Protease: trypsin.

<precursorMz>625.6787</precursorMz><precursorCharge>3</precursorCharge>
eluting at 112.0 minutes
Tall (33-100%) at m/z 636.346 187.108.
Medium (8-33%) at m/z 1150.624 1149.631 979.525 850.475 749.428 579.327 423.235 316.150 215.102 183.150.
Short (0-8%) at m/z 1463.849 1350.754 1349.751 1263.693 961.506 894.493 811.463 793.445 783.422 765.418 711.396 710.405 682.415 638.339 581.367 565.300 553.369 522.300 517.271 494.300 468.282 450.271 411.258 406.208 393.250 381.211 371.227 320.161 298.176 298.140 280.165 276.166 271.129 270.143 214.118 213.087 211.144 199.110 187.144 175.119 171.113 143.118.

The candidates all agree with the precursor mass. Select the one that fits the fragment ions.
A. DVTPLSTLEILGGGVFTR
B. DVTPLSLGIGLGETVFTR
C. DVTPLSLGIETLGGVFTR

DVTPLSLGIETLGGVFTR, candidate C.

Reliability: high, 99%
Marked peaks: internal-LG-28 = 143.118 | internal-LG = 171.113 | y1 = 175.119 | internal-PL-28 = 183.150 | a2 = 187.108 | internal-TP = 199.110 | internal-PL = 211.144 | internal-GGV = 214.118 | b2 = 215.102 | y2 = 276.166 | internal-VTP-18 = 280.165 | b3-18 = 298.140 | internal-VTP = 298.176 | b3 = 316.150 | internal-LSLG = 371.227 | y3-17 = 406.208 | internal-VTPL = 411.258 | y3 = 423.235 | internal-PLSLG = 468.282 | y4 = 522.300 | y5 = 579.327 | internal-PLSLGI = 581.367 | y6 = 636.346 | y7 = 749.428 | b8-18 = 765.418 | b8 = 783.422 | y8 = 850.475 | y9-18 = 961.506 | y9 = 979.525 | y11 = 1149.631 | y11 iso1 = 1150.624 | y13 = 1349.751 | y13 iso1 = 1350.754